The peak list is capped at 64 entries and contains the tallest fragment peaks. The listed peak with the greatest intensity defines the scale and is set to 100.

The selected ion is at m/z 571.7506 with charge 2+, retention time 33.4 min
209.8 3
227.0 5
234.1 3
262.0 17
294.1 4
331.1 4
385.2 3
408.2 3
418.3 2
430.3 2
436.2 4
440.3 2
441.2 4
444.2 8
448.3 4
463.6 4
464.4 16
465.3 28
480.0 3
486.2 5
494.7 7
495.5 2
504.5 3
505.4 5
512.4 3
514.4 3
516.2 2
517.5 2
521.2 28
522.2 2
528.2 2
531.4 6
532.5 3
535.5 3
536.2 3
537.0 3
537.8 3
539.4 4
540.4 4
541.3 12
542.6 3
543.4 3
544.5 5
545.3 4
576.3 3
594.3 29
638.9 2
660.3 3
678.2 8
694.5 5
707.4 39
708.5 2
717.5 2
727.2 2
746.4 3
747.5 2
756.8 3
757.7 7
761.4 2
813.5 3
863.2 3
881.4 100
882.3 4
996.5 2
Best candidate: TC[+57.0215]C[+71.0371]LEGNFK [0.90]
Monoisotopic mass: 1141.4896 Da
Explained intensity: 58%
Backbone bonds with an ion: 6 of 8
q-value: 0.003
Precursor neutral mass: 1141.487 Da
Residues the ladder does not order: T1-C2, G6-N7
Ions assigned: 234.1 a2, 262.0 b2, 294.1 y2, 436.2 b3, 465.3 y4, 521.2 y8²⁺ or a4, 576.3 y5-H2O, 594.3 y5, 660.3 b5-H2O, 678.2 b5, 707.4 y6, 708.5 y6 M+1, 881.4 y7, 882.3 y7 M+1, 996.5 b8

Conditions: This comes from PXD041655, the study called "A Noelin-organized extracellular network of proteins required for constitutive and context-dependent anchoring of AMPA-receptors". The study's record names Mus musculus and Rattus norvegicus. The digest was prepared with trypsin. Fragmentation | CID. Expect fragment mass errors of up to 0.5 m/z.